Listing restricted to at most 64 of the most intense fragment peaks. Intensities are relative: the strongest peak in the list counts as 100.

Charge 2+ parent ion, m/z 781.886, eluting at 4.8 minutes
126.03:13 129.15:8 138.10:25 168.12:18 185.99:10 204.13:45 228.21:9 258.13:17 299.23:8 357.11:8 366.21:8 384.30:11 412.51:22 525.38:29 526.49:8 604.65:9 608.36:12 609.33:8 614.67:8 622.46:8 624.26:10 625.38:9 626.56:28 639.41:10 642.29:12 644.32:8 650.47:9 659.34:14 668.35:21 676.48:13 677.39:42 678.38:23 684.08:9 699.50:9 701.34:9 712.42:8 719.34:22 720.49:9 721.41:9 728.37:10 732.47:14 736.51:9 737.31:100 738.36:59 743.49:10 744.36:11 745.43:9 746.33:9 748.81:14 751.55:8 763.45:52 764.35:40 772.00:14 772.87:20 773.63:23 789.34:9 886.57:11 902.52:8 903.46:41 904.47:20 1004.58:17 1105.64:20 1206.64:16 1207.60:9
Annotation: 719.34 (y6+); 903.46 (y8+ +PS); 1004.58 (y9+ +T); 1105.64 (y10+ +T); 1206.64 (y11+ +T); 668.35 (y12++ +E); 228.21 (b3+ +AGV); 701.34 (y6-H2O+); 642.29 (b7-H2O+); 772.87 (precursor-H2O++); 720.49 (y6+ isotope); 904.47 (y8+ isotope); 1207.60 (y11+ isotope)
Candidate: AGVETTTPSKQ(deam)SNNK
P(correct): 0.50
Other contenders: AGVETTTPSKQSNN(deam)K 0.40
Same sequence; the site is what is uncertain.
Neutral mass: 1561.757 Da

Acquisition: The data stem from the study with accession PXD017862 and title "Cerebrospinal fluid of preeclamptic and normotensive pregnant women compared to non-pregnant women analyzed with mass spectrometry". Sampled organism(s): Homo sapiens. Recorded for this sample: material: cerebrospinal fluid. Enzyme: trypsin. MS instrument: Orbitrap Fusion Lumos | fragmentation: HCD. Fragment tolerance: 0.5 m/z.